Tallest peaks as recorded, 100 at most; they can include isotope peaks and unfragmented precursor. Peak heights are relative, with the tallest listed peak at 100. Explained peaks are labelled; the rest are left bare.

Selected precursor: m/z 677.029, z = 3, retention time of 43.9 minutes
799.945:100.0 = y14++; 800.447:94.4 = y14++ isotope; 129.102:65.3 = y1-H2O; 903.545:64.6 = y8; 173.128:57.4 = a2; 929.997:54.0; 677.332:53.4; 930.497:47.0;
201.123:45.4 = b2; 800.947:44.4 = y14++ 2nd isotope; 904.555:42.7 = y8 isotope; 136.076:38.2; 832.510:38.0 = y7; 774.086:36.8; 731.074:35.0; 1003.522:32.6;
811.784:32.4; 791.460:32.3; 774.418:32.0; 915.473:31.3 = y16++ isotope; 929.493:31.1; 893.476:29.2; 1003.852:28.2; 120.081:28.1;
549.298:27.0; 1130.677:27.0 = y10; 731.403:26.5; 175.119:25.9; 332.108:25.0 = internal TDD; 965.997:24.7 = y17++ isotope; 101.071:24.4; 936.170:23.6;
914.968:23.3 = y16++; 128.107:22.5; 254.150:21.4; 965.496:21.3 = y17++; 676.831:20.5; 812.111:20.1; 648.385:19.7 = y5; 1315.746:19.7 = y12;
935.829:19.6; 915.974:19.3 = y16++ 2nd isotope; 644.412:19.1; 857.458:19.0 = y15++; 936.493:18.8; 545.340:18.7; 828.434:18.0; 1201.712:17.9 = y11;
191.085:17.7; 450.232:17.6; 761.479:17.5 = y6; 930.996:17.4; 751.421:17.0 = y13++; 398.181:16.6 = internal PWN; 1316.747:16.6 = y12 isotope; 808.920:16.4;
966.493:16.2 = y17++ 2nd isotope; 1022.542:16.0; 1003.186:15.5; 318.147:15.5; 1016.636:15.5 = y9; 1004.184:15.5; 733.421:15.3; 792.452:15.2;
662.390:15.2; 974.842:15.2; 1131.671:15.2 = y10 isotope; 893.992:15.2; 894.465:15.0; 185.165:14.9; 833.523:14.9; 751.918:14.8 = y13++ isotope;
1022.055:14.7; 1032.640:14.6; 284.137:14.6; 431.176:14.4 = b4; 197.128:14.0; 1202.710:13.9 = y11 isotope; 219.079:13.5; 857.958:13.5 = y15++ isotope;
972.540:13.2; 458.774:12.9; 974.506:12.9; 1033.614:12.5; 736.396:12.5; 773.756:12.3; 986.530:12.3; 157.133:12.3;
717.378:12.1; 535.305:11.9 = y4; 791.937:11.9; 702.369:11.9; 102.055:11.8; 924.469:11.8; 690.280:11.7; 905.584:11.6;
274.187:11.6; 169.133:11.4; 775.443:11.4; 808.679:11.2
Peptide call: VTDDPWNANIAAIIRMTK - very likely, 90%
Theoretical neutral mass: 2028.0462 Da | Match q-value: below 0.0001 | Stretches of unproven order: R15-K18

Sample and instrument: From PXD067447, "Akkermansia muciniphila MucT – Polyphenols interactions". The sample comes from Akkermansia muciniphila ATCC BAA-835. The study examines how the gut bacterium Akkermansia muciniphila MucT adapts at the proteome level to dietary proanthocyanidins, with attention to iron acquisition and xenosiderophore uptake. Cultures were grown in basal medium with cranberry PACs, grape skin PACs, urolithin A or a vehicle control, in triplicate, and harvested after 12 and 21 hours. The sample: strain: MucT (ATCC BAA-835); material: cells; medium: basal medium; treatment: vehicle control; time: 21 h. enzyme=trypsin. The instrument was Orbitrap Exploris 480, and the fragmentation method was HCD.